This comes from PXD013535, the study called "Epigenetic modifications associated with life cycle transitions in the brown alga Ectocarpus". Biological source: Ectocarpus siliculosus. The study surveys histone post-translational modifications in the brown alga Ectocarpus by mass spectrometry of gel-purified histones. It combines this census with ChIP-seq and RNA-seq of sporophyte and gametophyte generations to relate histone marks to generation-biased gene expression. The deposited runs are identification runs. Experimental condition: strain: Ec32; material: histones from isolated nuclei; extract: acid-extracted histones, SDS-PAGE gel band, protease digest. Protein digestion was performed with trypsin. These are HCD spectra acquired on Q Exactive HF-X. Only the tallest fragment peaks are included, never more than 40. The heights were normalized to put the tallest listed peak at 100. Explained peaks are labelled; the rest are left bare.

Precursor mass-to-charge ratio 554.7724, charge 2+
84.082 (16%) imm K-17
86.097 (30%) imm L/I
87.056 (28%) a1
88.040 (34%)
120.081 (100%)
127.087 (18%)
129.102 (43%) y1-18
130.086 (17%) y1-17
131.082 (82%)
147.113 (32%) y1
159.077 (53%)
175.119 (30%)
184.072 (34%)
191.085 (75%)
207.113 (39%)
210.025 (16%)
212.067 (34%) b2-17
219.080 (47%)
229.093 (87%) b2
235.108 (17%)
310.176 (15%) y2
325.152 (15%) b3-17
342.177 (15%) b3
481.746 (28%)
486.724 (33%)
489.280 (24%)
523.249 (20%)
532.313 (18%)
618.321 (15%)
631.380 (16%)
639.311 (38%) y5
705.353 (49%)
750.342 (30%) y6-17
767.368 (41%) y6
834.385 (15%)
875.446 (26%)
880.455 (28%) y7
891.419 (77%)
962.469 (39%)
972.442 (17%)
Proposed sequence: NNIQNNTYK (secure, 99%)
Modifications: none
Molecular formula: C46H73N15O17
Precursor error: -0.6 ppm
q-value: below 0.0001
Observed mass: 1107.530 Da